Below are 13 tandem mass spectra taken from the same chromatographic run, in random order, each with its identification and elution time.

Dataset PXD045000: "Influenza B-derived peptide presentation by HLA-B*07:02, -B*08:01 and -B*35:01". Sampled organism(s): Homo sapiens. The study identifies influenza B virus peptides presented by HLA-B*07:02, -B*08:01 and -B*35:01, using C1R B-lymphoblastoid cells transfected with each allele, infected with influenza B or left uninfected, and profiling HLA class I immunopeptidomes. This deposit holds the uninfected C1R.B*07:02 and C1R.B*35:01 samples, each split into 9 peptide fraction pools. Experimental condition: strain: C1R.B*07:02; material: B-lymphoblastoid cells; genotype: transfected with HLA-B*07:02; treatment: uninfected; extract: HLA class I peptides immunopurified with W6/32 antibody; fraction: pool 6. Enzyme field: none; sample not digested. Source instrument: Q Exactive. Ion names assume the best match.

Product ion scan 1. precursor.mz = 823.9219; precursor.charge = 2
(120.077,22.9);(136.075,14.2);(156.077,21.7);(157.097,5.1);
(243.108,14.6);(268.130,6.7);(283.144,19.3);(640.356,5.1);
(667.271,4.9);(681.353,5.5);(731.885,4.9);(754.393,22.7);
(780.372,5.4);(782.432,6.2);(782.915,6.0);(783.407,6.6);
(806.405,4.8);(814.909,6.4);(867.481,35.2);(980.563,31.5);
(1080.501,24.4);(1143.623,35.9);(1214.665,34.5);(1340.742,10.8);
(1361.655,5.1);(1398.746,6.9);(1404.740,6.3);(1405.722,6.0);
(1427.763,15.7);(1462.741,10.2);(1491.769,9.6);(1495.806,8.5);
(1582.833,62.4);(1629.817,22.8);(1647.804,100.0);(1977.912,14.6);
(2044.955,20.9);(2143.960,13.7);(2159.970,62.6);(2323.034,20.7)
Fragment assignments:
136.075,imm(Y)
156.077,y1
157.097,a2
243.108,y2
268.130,b3-H2O
640.356,y6
667.271,b6
681.353,y12²⁺
731.885,y13²⁺
754.393,y7
780.372,b7
814.909,precursor-H2O²⁺
867.481,y8
980.563,y9
1143.623,y10
1214.665,y11
1398.746,y13-CH4SO
1404.740,b13
1427.763,b14-CH4SO
1462.741,y13
1491.769,b14
1495.806,y14-CH4SO
Proposed peptides:
1) SPTM(+15.99)AYLLNRAGLSH (99%)
RT: 39.6 min

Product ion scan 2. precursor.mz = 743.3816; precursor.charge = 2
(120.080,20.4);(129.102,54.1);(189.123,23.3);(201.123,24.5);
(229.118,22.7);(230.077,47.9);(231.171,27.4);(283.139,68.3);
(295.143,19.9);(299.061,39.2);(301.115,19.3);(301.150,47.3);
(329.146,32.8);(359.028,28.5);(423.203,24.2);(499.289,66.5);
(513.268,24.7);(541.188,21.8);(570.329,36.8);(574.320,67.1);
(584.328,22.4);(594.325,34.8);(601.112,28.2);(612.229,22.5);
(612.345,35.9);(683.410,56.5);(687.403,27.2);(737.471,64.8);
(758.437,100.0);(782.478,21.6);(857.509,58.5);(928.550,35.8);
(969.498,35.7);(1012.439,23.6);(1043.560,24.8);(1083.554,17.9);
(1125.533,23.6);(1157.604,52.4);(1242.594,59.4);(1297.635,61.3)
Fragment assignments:
189.123,y2
230.077,b3
301.115,int(NDA)
301.150,a4
329.146,b4
541.188,b6-NH3
574.320,y6
612.229,b7-NH3
687.403,y7
758.437,y8
857.509,y9
928.550,y10
1043.560,y11
1157.604,y12
1297.635,b14
Proposed peptides:
1) GDGVNDAVALKAADIG (99%)
RT: 48.5 min

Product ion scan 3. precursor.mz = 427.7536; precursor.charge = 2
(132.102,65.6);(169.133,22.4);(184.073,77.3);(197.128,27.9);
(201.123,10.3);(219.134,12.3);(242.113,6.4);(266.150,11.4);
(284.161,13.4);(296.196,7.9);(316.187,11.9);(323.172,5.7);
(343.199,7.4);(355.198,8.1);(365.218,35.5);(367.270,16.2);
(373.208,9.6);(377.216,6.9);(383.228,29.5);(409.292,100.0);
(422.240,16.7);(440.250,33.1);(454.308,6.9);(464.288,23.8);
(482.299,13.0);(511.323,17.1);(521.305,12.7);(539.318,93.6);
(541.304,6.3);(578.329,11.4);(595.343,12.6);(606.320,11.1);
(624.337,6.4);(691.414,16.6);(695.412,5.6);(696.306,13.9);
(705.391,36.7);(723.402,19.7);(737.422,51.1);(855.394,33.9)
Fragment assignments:
132.102,y1
169.133,a2
197.128,b2
201.123,y2-H2O
219.134,y2
242.113,int(GPS)
266.150,int(PVS-H2O)
284.161,int(PVS)
296.196,b3
316.187,y3
343.199,int(VSVG)
355.198,y4-H2O
365.218,b4-H2O
373.208,y4
383.228,b4
440.250,int(PVSVG)
464.288,b5-H2O
482.299,b5
511.323,a6
521.305,b6-H2O
539.318,b6
695.412,a8
705.391,b8-H2O
723.402,b8
737.422,y8-H2O
Proposed peptides:
1) VPVSVGPSL (98%)
RT: 51.5 min

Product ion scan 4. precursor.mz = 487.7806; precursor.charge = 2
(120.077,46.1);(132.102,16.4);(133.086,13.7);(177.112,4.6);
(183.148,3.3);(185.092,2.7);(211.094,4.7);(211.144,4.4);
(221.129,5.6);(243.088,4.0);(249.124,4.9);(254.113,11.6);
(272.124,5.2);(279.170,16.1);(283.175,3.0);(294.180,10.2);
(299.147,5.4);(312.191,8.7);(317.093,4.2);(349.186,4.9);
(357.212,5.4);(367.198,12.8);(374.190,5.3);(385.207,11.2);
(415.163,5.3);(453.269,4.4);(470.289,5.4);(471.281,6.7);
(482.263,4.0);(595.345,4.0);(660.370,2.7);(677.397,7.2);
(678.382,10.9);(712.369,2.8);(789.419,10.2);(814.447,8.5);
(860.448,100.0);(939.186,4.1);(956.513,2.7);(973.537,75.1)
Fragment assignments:
132.102,y1
185.092,b2
254.113,b3-H2O
272.124,b3
279.170,y2
294.180,int(PIT-H2O)
312.191,int(PIT)
357.212,a4
367.198,b4-H2O
385.207,b4
482.263,b5
595.345,b6
678.382,b7-H2O
Proposed peptides:
1) SPSIPITFL (99%)
RT: 75.5 min

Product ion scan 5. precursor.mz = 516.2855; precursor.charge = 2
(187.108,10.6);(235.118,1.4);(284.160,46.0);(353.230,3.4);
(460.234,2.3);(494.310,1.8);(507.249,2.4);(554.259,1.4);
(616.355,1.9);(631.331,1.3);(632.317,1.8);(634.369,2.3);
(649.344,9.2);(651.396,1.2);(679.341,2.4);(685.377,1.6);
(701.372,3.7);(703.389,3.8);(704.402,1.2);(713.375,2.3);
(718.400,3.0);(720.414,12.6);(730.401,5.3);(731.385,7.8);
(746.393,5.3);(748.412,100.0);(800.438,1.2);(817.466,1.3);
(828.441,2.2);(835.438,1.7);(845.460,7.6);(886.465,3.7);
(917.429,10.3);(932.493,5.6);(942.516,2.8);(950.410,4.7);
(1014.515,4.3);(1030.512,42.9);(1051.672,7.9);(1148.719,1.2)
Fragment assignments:
187.108,y2
284.160,y3
353.230,b3
616.355,b6-H2O
634.369,b6
649.344,int(PRPPSN)
679.341,y7
720.414,a7
730.401,b7-H2O
731.385,b7-NH3
748.412,b7
817.466,a8
828.441,b8-NH3
835.438,y8
845.460,b8
932.493,y9
942.516,b9
Proposed peptides:
1) VPRPPSNPPA (99%)
RT: 26.0 min

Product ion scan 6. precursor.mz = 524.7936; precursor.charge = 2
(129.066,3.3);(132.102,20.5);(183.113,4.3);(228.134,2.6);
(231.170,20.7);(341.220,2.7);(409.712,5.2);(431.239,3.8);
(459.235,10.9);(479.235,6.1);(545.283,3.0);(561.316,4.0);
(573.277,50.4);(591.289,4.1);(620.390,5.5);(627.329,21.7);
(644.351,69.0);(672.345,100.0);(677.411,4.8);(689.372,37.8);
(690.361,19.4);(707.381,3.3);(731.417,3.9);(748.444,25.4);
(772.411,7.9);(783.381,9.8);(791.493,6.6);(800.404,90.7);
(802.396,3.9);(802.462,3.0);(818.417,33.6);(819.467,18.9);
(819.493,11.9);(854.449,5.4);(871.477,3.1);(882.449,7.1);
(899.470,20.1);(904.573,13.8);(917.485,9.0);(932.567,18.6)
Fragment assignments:
132.102,y1
228.134,int(VQ)
231.170,y2
341.220,y3-H2O
409.712,b7²⁺
459.235,b4-H2O
479.235,int(HNVQ)
561.316,int(PLHNV)
573.277,b5-H2O
591.289,b5
672.345,b6-H2O
689.372,int(PLHNVQ)
690.361,b6
800.404,b7-H2O
818.417,b7
899.470,b8-H2O
917.485,b8
Proposed peptides:
1) EPLHNVQVL (99%)
RT: 40.6 min

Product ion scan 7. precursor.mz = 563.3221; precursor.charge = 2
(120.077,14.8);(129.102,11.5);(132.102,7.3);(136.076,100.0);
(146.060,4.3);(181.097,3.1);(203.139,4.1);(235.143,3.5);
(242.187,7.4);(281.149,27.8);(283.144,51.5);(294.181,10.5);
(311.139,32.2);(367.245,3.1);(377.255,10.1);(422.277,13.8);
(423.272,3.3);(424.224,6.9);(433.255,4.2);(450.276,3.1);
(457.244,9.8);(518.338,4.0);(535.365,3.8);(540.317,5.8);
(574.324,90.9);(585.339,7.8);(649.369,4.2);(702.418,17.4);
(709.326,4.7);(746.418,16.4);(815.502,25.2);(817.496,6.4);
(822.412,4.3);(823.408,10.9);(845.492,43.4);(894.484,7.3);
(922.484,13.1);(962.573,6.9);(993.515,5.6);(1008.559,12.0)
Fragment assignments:
136.076,imm(Y)
242.187,int(IK)
281.149,y2
283.144,a2
294.181,int(PPV)
311.139,b2
422.277,int(KPPV)
424.224,b3
457.244,int(PPVY)
574.324,y5
649.369,b5
702.418,y6
746.418,b6
815.502,y7
817.496,a7
845.492,b7
962.573,y8
1008.559,b8
Proposed peptides:
1) YFIKPPVYV (99%)
RT: 55.0 min

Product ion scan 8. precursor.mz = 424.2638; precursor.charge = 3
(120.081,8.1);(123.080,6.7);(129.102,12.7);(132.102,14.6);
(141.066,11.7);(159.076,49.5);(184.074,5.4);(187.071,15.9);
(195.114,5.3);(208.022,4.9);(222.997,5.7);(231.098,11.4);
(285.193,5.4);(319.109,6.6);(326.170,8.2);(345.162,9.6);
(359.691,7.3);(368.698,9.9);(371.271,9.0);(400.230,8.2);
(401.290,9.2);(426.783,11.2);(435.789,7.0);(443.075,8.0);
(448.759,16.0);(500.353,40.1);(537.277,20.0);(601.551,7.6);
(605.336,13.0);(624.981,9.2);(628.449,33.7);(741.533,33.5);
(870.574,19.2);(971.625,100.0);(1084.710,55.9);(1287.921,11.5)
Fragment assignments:
132.102,y1
159.076,a2
187.071,b2
231.098,int(TE)
371.271,y6²⁺
401.290,y3
426.783,y7-H2O²⁺
435.789,y7²⁺
500.353,y4
628.449,y5
741.533,y6
870.574,y7
971.625,y8
1084.710,y9
Proposed peptides:
1) DALTELKVLRL (99%)
RT: 61.3 min

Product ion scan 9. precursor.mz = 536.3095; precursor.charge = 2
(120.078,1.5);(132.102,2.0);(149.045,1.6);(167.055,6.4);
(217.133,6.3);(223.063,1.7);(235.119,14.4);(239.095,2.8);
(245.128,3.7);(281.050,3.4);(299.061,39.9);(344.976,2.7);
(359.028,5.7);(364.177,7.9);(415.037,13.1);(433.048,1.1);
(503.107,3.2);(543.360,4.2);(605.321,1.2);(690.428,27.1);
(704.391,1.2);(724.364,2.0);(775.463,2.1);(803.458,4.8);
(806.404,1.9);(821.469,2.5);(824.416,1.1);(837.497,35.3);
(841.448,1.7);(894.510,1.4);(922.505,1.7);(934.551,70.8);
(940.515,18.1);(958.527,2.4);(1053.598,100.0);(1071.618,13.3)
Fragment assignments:
132.102,y1
217.133,int(PF-CO)
235.119,b2
245.128,int(PF)
364.177,b3-H2O
543.360,y5
605.321,int(PFFGR)
690.428,y6
704.391,int(PFFGRV)
724.364,b6-H2O
824.416,b7-NH3
837.497,y7
841.448,b7
922.505,b8-H2O
934.551,y8
940.515,b8
Proposed peptides:
1) HPFFGRVVL (99%)
RT: 43.7 min

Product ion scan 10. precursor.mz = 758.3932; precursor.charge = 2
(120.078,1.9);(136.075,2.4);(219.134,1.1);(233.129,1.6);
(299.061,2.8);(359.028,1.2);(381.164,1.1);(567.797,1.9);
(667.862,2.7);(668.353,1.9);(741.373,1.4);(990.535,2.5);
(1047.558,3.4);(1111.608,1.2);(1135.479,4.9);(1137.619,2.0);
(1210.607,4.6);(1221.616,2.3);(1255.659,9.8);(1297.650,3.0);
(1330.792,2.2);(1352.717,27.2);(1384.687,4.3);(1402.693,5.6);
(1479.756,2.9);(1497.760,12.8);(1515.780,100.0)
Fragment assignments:
136.075,imm(Y)
219.134,y2
233.129,a2
667.862,y13-H2O²⁺
668.353,y13-NH3²⁺
990.535,b9
1047.558,b10
1111.608,y10
1210.607,b11
1255.659,y12
1297.650,b12
1352.717,y13
1384.687,b13
1515.780,precursor
Proposed peptides:
1) YPGSSTRKLGYSSL (99%)
RT: 31.9 min

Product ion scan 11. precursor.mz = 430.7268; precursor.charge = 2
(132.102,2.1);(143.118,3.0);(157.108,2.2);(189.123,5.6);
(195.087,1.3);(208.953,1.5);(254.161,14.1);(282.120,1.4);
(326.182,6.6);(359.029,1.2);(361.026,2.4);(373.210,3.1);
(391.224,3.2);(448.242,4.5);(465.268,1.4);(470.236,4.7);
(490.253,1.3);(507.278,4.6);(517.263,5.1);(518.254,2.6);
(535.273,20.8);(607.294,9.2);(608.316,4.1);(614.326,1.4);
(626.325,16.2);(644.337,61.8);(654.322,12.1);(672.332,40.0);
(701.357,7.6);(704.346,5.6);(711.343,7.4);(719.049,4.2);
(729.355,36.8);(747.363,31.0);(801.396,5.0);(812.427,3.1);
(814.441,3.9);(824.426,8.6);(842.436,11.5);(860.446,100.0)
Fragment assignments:
132.102,y1
189.123,y2
254.161,b2
282.120,int(HGS)
326.182,y3
373.210,b3-H2O
448.242,b4
470.236,y5
507.278,a5
517.263,b5-H2O
535.273,b5
607.294,y6
644.337,a6
654.322,b6-H2O
672.332,b6
701.357,a7
704.346,y7
711.343,b7-H2O
729.355,b7
860.446,precursor
Proposed peptides:
1) RPHGSHGL (99%)
RT: 17.6 min

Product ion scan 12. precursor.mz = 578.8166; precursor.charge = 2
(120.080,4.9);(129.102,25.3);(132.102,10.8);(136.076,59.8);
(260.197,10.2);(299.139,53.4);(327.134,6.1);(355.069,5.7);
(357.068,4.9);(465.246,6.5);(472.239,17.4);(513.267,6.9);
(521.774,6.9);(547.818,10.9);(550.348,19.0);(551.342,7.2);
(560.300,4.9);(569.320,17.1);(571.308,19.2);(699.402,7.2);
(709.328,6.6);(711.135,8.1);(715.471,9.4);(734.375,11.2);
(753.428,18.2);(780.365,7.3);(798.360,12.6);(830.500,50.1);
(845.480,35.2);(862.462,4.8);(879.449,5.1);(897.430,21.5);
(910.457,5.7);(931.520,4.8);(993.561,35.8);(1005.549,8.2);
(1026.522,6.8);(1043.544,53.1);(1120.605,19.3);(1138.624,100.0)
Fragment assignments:
132.102,y1
136.076,imm(Y)
260.197,y2
299.139,a2
327.134,b2
472.239,int(DEKV)
513.267,b8²⁺
715.471,y6
780.365,b6-H2O
798.360,b6
830.500,y7
897.430,b7
993.561,y8
Proposed peptides:
1) YYDEKVVKL (99%)
RT: 36.2 min

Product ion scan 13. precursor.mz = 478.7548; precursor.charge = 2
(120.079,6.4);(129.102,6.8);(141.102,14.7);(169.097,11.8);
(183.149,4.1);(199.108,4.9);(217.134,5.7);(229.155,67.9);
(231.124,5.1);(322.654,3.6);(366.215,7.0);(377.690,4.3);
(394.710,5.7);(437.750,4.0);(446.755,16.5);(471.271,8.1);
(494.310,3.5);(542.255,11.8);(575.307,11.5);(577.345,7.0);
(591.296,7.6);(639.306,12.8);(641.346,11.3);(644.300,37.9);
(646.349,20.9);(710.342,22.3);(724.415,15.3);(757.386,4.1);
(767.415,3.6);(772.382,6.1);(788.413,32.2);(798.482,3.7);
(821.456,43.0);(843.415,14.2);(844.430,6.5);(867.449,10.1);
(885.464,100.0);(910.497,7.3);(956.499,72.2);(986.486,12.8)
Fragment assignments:
120.079,imm(F)
141.102,a2
169.097,b2
229.155,y2
366.215,y3
394.710,y6²⁺
446.755,precursor-CH4SO²⁺
494.310,y4
577.345,y5-CH4SO
591.296,b5
641.346,y5
710.342,b6-H2O
724.415,y6-CH4SO
788.413,y6
885.464,y7
956.499,precursor
Proposed peptides:
1) APFM(+15.99)KHPL (99%)
RT: 24.3 min